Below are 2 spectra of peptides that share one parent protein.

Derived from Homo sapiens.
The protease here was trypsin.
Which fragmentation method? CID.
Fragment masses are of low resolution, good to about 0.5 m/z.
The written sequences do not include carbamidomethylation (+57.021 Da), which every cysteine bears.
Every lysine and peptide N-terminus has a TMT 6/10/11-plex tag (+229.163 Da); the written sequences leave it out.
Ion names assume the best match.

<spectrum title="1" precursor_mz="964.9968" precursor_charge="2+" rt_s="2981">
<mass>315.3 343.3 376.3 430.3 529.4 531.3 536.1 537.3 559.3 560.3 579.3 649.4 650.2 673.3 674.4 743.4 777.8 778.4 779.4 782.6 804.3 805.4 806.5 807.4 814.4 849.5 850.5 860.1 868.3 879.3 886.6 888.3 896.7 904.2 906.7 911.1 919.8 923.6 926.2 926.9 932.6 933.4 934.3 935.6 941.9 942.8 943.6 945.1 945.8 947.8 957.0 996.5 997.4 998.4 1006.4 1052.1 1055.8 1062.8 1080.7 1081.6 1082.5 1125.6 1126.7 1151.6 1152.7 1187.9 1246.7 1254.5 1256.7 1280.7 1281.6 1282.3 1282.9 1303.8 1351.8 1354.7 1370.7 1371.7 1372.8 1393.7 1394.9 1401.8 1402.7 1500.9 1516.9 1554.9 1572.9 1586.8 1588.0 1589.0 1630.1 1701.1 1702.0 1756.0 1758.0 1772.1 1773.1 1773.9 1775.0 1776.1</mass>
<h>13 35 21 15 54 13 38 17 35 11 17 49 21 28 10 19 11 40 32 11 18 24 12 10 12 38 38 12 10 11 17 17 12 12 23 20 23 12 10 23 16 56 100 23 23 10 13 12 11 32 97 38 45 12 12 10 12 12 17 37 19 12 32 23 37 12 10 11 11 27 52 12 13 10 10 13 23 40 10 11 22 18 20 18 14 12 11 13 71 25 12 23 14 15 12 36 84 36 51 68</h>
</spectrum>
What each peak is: 376.3 = y(1)+ +K, 536.1 = y(2)+ +C, 649.4 = y(3)+ +L, 778.4 = y(4)+ +E, 849.5 = y(5)+ +A, 996.5 = y(6)+ +F, 1125.6 = y(7)+ +E, 1256.7 = y(8)+ +M, 1370.7 = y(9)+ +N, 1586.8 = y(11)+ +SE, 343.3 = b(1)+ +L, 430.3 = b(2)+ +S, 559.3 = b(3)+ +E, 673.3 = b(4)+ +N, 804.3 = b(5)+ +M, 933.4 = b(6)+ +E, 1080.7 = b(7)+ +F, 1151.6 = b(8)+ +A, 1280.7 = b(9)+ +E, 1393.7 = b(10)+ +L, 315.3 = a(1)+, 531.3 = a(3)+, 957.0 = prec-NH3++, 537.3 = y(2)+ 13C, 560.3 = b(3)+ 13C, 650.2 = y(3)+ 13C, 674.4 = b(4)+ 13C
Call: LSENMEFAELCK (confident, 99%)

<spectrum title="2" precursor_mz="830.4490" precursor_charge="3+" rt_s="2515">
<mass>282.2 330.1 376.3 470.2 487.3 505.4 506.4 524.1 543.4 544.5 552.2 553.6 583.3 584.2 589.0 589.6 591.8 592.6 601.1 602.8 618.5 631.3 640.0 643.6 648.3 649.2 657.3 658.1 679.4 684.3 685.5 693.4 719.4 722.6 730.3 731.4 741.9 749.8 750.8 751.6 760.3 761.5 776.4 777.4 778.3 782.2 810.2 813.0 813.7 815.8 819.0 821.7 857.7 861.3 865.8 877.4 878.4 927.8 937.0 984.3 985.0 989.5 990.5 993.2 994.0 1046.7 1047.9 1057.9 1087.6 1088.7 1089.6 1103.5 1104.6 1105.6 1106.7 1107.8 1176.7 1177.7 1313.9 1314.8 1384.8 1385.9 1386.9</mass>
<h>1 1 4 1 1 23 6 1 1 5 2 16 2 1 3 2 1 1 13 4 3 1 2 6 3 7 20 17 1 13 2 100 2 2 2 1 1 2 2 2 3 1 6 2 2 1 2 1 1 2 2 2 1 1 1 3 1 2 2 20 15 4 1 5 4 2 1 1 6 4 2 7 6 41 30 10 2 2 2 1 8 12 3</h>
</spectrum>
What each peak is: 376.3 = y(1)+ +K, 505.4 = y(2)+ +E, 618.5 = y(3)+ +I, 719.4 = y(4)+ +T, 776.4 = y(5)+ +G, 1105.6 = y(8)+ +PMT, 553.6 = y(8)++, 589.0 = y(9)++ +A, 722.6 = y(12)++ +GPL, 760.3 = b(5)+, 989.5 = b(7)+ +TQ, 1046.7 = b(8)+ +G, 1103.5 = b(9)+ +G, 601.1 = b(10)++ +P, 657.3 = b(11)++ +L, 1384.8 = b(12)+ +A, 693.4 = b(12)++, 993.2 = b(18)++, 1087.6 = y(8)-H2O+, 984.3 = b(18)-H2O++, 684.3 = b(12)-H2O++ or b(12)-NH3++, 506.4 = y(2)+ 13C, 761.5 = b(5)+ 13C, 777.4 = y(5)+ 13C, 990.5 = b(7)+ 13C, 1104.6 = b(9)+ 13C, 1106.7 = y(8)+ 13C
Call: VSSQETQGGPLAPMTGTIEK (confident, 99%)

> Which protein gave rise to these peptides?
Methylcrotonoyl-CoA carboxylase subunit alpha, mitochondrial (MCCC1, Q96RQ3).

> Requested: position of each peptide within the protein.
LSENMEFAELCK (132-143), VSSQETQGGPLAPMTGTIEK (640-659).

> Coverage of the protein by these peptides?
Covered: 32 of 725 residues = 4%.